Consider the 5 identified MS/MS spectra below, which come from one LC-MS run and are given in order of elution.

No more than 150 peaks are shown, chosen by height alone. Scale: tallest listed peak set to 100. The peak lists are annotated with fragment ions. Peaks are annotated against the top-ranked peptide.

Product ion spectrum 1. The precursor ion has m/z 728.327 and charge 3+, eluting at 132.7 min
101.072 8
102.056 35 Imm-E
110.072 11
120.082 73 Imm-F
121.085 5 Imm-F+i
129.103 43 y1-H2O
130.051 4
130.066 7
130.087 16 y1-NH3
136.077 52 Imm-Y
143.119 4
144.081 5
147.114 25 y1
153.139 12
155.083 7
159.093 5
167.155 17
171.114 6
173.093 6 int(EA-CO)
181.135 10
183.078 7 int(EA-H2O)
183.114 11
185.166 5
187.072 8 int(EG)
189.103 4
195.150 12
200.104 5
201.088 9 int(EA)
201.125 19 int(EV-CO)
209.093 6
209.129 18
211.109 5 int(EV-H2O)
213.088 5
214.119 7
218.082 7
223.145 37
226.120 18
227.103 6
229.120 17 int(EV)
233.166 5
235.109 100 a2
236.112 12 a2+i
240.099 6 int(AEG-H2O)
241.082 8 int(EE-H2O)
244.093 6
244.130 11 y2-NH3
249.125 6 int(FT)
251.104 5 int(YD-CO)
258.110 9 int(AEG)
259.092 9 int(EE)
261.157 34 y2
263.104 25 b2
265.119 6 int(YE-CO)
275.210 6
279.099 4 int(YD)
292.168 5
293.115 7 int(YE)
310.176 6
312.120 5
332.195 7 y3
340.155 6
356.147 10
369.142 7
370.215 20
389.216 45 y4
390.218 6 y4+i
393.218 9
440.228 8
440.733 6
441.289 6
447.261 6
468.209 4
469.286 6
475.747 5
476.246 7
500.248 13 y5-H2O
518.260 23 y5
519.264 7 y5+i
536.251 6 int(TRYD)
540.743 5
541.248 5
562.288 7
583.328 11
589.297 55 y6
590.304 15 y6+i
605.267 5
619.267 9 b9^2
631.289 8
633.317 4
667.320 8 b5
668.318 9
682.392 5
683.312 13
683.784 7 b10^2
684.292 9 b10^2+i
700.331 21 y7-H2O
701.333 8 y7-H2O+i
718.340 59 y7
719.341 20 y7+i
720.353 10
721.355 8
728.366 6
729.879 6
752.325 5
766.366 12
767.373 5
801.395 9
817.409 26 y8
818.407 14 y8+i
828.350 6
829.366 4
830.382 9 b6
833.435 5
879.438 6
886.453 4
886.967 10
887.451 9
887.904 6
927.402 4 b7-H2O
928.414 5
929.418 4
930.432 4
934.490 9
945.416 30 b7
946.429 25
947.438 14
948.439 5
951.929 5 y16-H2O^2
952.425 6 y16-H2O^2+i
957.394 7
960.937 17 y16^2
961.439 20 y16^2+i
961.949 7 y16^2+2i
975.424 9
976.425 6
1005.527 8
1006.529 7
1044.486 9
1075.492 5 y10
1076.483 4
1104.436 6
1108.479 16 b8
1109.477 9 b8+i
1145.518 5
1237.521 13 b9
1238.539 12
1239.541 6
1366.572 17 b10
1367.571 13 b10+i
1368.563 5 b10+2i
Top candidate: N[Deamidated]FFTRYDYEEVEAEGANK (very high, 99%)

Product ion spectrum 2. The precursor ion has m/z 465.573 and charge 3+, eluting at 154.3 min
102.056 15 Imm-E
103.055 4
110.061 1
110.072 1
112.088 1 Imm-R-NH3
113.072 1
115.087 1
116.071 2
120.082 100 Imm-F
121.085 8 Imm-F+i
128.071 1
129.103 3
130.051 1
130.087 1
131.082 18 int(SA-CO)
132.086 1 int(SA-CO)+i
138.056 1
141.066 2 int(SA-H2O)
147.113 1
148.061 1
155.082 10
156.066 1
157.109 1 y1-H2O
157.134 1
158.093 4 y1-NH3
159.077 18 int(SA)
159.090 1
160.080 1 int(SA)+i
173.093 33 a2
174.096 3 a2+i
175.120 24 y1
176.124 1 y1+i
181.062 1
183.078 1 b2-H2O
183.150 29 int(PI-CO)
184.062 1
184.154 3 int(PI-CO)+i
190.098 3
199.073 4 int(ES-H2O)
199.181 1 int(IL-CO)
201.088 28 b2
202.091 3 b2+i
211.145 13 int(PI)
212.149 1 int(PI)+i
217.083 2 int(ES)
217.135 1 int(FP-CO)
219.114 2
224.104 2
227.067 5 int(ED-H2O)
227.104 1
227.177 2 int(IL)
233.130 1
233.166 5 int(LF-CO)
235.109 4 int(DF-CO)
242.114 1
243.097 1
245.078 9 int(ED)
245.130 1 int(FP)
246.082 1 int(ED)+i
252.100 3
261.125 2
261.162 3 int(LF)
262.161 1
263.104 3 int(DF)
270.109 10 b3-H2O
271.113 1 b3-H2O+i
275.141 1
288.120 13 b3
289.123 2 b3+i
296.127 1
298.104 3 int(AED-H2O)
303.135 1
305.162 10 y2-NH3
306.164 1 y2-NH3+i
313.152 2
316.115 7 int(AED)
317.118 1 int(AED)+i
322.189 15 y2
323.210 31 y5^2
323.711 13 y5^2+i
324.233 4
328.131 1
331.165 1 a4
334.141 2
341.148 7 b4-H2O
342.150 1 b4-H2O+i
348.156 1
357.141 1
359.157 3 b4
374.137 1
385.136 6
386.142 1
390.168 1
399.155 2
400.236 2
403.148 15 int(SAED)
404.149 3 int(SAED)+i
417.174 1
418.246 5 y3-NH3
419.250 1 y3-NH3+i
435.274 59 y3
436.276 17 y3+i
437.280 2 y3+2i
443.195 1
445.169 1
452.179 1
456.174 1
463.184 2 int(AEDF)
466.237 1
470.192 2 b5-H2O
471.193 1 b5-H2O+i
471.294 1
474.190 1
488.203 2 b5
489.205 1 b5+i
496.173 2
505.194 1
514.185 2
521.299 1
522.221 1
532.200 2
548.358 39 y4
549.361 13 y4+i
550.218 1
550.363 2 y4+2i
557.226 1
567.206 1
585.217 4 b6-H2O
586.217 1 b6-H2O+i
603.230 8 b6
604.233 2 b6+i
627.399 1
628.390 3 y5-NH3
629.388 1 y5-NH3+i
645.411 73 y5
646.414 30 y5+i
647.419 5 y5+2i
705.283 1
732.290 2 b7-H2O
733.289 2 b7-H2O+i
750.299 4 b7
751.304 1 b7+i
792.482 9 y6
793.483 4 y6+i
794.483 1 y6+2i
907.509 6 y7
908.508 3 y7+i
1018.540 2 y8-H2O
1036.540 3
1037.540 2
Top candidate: AESAEDFPILFR (very high, 99%)

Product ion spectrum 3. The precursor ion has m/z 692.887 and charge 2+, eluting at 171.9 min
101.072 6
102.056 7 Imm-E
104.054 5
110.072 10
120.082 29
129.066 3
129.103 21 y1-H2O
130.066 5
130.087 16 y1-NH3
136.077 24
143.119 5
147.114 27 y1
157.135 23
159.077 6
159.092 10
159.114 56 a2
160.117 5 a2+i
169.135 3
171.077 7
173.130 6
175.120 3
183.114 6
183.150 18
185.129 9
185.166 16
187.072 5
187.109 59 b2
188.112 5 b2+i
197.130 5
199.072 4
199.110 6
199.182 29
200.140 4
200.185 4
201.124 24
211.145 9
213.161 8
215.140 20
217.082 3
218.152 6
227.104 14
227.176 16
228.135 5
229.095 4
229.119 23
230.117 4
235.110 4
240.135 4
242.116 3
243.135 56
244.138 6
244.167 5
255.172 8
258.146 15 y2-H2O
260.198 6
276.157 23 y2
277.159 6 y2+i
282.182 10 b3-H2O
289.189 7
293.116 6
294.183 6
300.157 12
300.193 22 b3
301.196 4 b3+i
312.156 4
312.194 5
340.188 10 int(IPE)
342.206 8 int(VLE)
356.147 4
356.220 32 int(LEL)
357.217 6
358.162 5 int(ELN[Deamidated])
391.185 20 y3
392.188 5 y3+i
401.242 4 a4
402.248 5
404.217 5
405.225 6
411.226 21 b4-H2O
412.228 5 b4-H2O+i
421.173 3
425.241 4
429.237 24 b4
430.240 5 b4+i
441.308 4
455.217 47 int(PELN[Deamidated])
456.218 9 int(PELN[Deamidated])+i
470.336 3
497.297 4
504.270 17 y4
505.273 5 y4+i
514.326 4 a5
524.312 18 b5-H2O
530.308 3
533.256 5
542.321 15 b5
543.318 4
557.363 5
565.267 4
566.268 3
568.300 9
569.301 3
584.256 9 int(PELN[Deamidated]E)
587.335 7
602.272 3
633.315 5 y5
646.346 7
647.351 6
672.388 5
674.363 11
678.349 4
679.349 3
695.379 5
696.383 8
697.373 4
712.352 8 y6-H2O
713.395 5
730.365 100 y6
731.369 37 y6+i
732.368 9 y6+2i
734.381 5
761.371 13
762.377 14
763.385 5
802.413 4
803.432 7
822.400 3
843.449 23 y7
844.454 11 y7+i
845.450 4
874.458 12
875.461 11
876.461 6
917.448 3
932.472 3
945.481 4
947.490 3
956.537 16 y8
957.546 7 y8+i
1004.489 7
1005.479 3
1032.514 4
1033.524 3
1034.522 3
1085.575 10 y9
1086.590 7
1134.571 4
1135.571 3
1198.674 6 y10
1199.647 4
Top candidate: SVLELIPELN[Deamidated]EK (very high, 99%)

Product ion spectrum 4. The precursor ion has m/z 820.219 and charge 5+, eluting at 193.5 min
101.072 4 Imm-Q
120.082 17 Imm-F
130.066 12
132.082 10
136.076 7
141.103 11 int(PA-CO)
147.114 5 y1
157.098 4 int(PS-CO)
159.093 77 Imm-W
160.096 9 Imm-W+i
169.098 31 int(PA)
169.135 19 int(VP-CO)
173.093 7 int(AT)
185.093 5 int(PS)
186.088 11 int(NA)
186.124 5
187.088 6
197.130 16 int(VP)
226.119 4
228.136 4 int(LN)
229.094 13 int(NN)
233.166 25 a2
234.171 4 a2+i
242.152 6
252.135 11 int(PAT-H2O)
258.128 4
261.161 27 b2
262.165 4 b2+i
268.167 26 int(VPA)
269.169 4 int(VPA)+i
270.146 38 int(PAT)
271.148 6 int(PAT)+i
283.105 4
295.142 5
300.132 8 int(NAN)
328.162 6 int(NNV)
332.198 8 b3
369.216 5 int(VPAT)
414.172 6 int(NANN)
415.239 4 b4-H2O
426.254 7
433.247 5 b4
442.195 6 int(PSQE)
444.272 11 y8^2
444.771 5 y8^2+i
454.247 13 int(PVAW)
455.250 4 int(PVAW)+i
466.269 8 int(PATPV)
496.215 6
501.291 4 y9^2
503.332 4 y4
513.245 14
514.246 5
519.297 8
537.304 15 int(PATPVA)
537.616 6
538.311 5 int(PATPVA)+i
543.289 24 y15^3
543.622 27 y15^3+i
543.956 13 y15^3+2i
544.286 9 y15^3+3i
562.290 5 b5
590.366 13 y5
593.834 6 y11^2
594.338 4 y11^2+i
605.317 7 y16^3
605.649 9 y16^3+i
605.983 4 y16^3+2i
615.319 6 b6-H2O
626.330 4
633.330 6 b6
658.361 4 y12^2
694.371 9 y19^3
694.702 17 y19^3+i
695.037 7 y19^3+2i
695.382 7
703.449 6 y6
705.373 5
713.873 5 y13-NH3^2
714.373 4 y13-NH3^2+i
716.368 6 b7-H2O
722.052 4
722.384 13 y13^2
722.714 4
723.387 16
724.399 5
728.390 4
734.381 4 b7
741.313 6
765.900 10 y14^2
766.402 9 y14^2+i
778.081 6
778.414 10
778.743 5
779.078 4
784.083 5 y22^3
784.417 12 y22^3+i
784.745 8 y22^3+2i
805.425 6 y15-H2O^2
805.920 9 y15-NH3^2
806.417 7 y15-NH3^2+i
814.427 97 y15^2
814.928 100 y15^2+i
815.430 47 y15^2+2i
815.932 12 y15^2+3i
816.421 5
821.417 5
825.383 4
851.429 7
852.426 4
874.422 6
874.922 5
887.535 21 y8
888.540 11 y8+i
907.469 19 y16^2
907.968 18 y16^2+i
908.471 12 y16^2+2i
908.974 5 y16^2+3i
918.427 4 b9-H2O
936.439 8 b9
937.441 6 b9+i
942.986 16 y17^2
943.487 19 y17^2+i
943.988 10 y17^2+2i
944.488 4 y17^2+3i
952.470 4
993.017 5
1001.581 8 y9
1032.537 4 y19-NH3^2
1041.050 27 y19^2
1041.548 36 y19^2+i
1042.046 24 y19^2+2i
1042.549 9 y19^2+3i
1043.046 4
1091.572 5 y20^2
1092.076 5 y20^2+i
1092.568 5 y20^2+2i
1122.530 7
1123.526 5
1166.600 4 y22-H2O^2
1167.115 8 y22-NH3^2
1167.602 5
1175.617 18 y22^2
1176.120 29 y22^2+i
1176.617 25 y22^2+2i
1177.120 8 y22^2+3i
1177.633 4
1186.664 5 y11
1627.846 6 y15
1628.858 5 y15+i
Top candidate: LFATEATSDWLNANNVPATPVAWPSQEGQNPSLSSIRK (very high, 99%)

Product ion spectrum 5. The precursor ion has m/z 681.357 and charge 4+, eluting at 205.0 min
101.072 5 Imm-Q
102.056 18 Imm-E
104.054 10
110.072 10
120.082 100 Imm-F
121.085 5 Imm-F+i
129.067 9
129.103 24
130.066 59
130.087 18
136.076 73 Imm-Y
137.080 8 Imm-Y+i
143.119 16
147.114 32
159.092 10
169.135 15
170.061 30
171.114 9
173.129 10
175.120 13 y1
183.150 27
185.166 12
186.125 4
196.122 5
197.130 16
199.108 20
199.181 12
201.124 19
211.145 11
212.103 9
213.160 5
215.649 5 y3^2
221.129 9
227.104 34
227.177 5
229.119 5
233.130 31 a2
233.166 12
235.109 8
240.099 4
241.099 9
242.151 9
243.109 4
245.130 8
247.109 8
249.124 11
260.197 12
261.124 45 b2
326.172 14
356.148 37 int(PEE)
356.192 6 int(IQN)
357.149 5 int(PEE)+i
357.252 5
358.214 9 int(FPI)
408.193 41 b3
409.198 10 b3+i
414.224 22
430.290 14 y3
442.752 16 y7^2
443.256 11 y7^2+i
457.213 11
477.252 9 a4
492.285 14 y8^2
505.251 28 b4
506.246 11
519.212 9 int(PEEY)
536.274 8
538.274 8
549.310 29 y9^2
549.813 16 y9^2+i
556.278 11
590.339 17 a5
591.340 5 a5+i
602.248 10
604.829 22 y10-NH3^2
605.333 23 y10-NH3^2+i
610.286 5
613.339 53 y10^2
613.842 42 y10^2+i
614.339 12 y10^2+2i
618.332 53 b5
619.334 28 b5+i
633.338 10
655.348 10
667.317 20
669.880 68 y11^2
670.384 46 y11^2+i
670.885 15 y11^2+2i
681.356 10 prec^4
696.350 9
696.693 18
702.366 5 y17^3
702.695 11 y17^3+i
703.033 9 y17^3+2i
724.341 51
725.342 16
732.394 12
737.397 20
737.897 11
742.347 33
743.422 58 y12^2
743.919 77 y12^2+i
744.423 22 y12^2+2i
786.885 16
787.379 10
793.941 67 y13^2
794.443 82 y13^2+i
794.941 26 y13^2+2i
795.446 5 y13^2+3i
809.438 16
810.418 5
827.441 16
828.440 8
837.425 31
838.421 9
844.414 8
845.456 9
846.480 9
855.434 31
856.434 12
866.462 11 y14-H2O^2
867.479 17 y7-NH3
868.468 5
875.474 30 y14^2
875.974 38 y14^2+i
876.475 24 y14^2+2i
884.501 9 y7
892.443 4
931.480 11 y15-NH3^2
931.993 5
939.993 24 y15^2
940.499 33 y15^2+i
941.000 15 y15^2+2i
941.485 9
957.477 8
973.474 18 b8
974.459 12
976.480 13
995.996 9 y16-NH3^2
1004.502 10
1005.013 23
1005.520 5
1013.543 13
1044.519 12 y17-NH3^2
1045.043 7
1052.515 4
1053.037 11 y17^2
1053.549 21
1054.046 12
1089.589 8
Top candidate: PYFPIPEEYTFIQNVPLEDRVR (very high, 99%)

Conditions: This sample is of Homo sapiens origin. Experimental condition: method: Q Exactive, LC-MS/MS. The sample was digested using trypsin. Which fragmentation method? HCD.